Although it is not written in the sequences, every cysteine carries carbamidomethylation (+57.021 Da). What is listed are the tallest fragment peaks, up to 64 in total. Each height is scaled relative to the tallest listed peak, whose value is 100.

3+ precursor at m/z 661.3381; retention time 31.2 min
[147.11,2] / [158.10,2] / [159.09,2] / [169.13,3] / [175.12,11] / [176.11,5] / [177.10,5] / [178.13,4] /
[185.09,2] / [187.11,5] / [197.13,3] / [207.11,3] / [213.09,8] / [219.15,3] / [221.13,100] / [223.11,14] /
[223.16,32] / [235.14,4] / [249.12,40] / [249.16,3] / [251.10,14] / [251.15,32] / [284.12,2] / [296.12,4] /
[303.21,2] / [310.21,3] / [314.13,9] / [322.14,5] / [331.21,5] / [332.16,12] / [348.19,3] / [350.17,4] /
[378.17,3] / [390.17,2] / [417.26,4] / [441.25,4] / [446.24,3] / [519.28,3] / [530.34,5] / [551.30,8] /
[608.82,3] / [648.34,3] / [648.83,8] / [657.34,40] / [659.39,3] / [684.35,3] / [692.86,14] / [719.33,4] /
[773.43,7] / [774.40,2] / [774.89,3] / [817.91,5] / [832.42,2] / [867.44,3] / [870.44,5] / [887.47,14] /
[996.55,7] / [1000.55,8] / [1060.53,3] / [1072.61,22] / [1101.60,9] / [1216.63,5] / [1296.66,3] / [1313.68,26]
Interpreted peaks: 175.12 = y1 +R, 303.21 = y2 +K, 417.26 = y3 +N, 530.34 = y4 +L, 659.39 = y5 +E, 773.43 = y6 +N, 887.47 = y7 +N, 1000.55 = y8 +L, 1101.60 = y9 +T, 551.30 = y9^2+, 1216.63 = y10 +D, 608.82 = y10^2+, 1313.68 = y11 +P, 657.34 = y11^2+, 692.86 = y12^2+ +A, 774.40 = y13^2+ +Y, 817.91 = y14^2+ +S, 867.44 = y15^2+ +V, 249.12 = b2 +TF, 348.19 = b3 +V, 870.44 = y7-NH3, 1296.66 = y11-NH3, 648.34 = y11-H2O^2+, 648.83 = y11-NH3^2+, 684.35 = y12-NH3^2+, 221.13 = a2, 185.09 = internal PD-CO, 187.11 = internal VS, 213.09 = internal PD, 223.11 = internal SY-CO, 251.10 = internal SY, 284.12 = internal APD, 296.12 = internal PDT-H2O, 314.13 = internal PDT, 322.14 = internal SYA, 332.16 = internal YAP, 350.17 = internal VSY, 774.89 = y13^2+ isotope
Peptide: TFVSYAPDTLNNELNKR (0.99)
Modifications: none
Formula: C87H136N24O29
Matched intensity: 72%
Bonds covered: 15 of 16
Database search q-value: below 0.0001
From protein: Exported protein (VSAL_II0489, B6ERB2)
Protein positions: 252-268

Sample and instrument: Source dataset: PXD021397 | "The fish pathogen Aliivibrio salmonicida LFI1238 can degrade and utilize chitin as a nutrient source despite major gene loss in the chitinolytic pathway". The sample material stems from Aliivibrio salmonicida LFI1238. Sample details: strain: LFI1238; medium: minimal medium with 1% beta-chitin as sole carbon source; time: mid-exponential phase. Protease: trypsin. Data were collected with HCD fragmentation on Q Exactive.